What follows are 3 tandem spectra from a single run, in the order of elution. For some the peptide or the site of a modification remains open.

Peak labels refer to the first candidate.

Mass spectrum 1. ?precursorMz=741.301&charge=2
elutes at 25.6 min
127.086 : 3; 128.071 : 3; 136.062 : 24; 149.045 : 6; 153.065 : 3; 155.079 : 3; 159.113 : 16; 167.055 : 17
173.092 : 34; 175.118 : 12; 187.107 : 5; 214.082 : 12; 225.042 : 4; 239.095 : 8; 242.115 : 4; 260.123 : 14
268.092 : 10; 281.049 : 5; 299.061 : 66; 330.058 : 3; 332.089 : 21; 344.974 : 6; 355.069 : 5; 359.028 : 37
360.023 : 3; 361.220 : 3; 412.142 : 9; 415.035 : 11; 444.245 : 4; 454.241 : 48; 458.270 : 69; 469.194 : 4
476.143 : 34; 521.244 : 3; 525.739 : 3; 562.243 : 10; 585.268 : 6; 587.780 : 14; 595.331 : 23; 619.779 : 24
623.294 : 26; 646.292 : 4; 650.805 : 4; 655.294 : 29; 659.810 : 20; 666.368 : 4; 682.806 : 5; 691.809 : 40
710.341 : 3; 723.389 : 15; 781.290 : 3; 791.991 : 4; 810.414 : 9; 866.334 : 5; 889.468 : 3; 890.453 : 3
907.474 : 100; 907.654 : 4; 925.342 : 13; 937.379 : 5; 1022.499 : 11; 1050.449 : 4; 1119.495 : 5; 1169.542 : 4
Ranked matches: unassigned

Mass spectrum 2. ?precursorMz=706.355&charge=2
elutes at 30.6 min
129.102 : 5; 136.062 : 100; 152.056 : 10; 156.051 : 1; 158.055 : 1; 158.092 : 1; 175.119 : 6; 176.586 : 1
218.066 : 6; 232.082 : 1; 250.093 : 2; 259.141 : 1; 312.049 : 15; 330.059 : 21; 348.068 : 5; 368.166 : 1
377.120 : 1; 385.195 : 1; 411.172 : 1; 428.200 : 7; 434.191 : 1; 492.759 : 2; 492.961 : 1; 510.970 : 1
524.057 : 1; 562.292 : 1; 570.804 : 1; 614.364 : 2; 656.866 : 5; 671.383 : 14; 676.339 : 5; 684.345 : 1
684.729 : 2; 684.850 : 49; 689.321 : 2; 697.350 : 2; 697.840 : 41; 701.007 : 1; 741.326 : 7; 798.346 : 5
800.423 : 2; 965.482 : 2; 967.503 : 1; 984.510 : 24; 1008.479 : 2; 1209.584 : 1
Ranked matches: unknown

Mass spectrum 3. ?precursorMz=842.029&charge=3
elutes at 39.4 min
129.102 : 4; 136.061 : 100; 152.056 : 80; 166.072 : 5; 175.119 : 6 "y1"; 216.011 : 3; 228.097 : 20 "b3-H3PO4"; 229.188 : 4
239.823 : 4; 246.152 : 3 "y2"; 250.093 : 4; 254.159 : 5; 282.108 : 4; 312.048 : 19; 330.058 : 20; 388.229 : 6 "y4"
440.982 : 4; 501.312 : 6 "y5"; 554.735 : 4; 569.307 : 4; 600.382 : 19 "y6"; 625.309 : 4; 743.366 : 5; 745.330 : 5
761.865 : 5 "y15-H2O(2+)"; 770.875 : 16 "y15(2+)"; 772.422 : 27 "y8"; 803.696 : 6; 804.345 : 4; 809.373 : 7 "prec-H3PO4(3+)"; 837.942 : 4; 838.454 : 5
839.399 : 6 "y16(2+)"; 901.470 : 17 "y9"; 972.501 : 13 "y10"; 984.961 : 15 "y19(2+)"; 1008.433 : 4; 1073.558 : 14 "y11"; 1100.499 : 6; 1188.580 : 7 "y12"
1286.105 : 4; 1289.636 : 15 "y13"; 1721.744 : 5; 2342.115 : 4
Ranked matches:
- SAS(ph)TESGFHNHTDTAEGDVIAAAR 0.50
- S(ph)ASTESGFHNHTDTAEGDVIAAAR 0.45
- SAST(ph)ESGFHNHTDTAEGDVIAAAR 0.05

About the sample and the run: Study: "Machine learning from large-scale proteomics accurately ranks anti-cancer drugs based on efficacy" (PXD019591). Material from Homo sapiens was analysed. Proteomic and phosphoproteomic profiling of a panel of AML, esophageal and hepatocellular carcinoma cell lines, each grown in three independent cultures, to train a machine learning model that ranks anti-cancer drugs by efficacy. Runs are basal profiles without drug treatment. The sample: material: cancer cell line. The digesting enzyme was trypsin. Instrument: Q Exactive Plus, HCD.